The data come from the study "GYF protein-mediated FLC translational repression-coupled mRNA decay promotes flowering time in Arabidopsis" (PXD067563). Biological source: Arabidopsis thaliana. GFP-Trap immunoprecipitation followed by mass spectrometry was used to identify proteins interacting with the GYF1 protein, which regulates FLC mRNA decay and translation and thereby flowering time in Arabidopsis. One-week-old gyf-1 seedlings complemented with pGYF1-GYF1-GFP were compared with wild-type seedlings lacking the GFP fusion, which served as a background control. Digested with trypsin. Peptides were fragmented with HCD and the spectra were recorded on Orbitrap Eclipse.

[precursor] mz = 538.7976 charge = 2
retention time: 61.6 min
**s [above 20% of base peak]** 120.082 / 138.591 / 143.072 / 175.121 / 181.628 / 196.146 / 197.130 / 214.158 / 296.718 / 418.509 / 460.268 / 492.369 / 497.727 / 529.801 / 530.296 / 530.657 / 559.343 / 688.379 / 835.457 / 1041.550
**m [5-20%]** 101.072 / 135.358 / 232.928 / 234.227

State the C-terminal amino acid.
Arginine (R)

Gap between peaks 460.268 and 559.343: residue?
Gap of 99.075 observed, consistent with residue mass 99.068 for valine (V).

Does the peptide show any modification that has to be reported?
Negative.

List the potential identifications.
QLFEVWVR
P(correct): 99%

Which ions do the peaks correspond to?
a1 101.072; imm. F 120.082; y1 175.121; a2 214.158; y3 460.268; precursor-18(2+) 529.801; precursor-17(2+) 530.296; y4 559.343; y5 688.379; y6 835.457

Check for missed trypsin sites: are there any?
The peptide contains none.

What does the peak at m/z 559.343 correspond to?
m/z 559.343 is assigned as y4, that is, the last 4 residues (VWVR), charge 1+.

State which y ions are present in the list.
y1, y3, y4, y5 and y6.

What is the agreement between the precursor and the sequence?
Calculated m/z 538.7980 implies an error of -0.8 ppm.